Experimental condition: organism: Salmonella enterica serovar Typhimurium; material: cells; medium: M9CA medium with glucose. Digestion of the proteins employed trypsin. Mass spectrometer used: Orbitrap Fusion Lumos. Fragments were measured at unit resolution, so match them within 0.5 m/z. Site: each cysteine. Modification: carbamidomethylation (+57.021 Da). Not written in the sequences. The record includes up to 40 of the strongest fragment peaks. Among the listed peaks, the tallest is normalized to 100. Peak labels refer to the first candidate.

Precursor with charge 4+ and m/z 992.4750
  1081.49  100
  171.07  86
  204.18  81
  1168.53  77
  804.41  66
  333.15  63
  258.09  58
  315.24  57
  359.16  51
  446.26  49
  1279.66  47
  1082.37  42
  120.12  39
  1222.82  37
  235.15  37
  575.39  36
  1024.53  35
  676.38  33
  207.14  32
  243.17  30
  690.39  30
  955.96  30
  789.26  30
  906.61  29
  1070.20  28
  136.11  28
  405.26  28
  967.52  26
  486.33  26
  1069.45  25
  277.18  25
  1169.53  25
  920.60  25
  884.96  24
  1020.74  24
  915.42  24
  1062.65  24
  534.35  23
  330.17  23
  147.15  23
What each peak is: y(1) +K at 147.15 | y(2) +G at 204.18 | y(3) +E at 333.15 | y(4) +I at 446.26 | y(5) +E at 575.39 | y(6) +D at 690.39 | y(7) +N at 804.41 | y(8) +Y at 967.52 | y(9) +G at 1024.53 | y(10) +G at 1081.49 | y(11) +S at 1168.53 | y(19)++ at 1069.45 | b(2) +IG at 171.07 | b(3) +S at 258.09 | b(4) +F at 405.26 | b(5) +E at 534.35 | b(7) +AA at 676.38 | b(17)++ at 915.42 | b(19)++ +PL at 1020.74 | b(22)++ +M[Oxidation]QE at 1222.82 | b(17)-H2O++ at 906.61 | imm F at 120.12 | imm Y at 136.11 | y(10) iso1 at 1082.37 | y(11) iso1 at 1169.53
Candidate: IGSFEAALLAYVDRDHAPLM[Oxidation]QEINQSGGYNDEIEGK 99%
Modified residues: oxidation on M20 | Chemical formula: C172H264N46O60S | Precursor mass error: -0.8 ppm | Stretches of unproven order: I1-G2, L8-A17, P18-L19, M20-E22, I23-Q25